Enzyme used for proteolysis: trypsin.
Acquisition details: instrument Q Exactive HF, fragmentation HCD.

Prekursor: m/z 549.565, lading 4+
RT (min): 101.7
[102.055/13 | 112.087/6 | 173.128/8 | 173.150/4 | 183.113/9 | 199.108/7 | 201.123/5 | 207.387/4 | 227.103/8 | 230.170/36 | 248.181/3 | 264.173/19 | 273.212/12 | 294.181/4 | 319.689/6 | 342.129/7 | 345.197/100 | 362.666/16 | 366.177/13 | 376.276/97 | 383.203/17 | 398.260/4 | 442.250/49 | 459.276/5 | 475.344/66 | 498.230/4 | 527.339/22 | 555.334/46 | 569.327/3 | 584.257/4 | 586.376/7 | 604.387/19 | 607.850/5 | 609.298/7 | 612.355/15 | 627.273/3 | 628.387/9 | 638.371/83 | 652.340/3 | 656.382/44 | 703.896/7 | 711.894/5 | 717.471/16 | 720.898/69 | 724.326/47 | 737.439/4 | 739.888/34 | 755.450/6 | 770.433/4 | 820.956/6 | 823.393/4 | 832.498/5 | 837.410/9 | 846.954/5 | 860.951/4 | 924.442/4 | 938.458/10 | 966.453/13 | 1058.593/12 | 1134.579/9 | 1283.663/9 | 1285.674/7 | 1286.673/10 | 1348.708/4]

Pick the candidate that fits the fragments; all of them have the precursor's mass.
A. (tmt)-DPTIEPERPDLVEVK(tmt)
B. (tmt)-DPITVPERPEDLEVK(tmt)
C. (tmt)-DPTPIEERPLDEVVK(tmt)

Select B ((tmt)-DPITVPERPEDLEVK(tmt)).

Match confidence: confident
Fragment assignments: E immonium at 102.055 | R-NH3 immonium at 112.087 | TV-CO internal at 173.128 | TV-H2O internal at 183.113 | PE-CO internal at 199.108 | TV internal at 201.123 | PE internal at 227.103 | whole tag at 230.170 | y3-NH3 2+ at 294.181 | PED internal at 342.129 | b1 at 345.197 | y1 at 376.276 | PER internal at 383.203 | b2 at 442.250 | y2 at 475.344 | RPED internal at 498.230 | a3 at 527.339 | b3 at 555.334 | b8 2+ at 569.327 | PEDLE internal at 584.257 | y3-H2O at 586.376 | y3 at 604.387 | y8 2+ at 607.850 | PERPE internal at 609.298 | a4 at 628.387 | b4-H2O at 638.371 | b4 at 656.382 | y10-H2O 2+ at 711.894 | y4 at 717.471 | y10 2+ at 720.898 | PERPED internal at 724.326 | b5-H2O at 737.439 | b11 2+ at 739.888 | b5 at 755.450 | y11 2+ at 770.433 | y12 2+ at 820.956 | y5 at 832.498 | b13 2+ at 860.951 | y7 at 1058.593